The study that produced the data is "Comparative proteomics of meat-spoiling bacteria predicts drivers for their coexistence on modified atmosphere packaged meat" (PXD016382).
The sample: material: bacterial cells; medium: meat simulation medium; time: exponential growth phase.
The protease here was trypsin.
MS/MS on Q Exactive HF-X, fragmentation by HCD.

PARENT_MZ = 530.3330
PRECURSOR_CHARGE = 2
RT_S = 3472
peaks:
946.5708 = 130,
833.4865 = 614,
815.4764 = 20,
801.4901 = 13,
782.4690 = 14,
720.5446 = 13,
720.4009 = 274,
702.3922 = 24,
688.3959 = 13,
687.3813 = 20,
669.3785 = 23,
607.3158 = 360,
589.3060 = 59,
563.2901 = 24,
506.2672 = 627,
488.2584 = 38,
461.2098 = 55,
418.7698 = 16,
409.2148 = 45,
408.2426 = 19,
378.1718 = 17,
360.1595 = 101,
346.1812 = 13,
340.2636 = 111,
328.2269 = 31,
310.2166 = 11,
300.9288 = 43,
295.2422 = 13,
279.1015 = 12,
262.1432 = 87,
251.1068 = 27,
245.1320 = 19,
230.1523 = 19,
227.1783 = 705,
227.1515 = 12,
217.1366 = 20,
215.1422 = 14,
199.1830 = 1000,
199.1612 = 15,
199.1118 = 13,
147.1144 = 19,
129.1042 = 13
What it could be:
1. ILLITPFDK - 99%
PTMs: none; Chemical formula: C52H86N10O13; Theoretical neutral mass: 1058.6376 Da; Cleavages seen: 8 of 8; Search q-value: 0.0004; Residues the ladder does not order: none
Peak identities:
199.18 a2
227.18 b2
506.27 y4
833.49 y7
607.32 y5
720.40 y6
946.57 y8
340.26 b3
360.16 int PFD
262.14 y2
589.31 y5-H2O
461.21 int TPFD
409.21 y3
488.26 y4-H2O
328.23 int LIT
702.39 y6-H2O
217.14 int PF-CO
815.48 y7-H2O
408.24 y7-H2O(2+)
245.13 int PF
147.11 y1
215.14 int IT
199.11 int TP
346.18 int TPF
129.10 y1-H2O
310.22 int LIT-H2O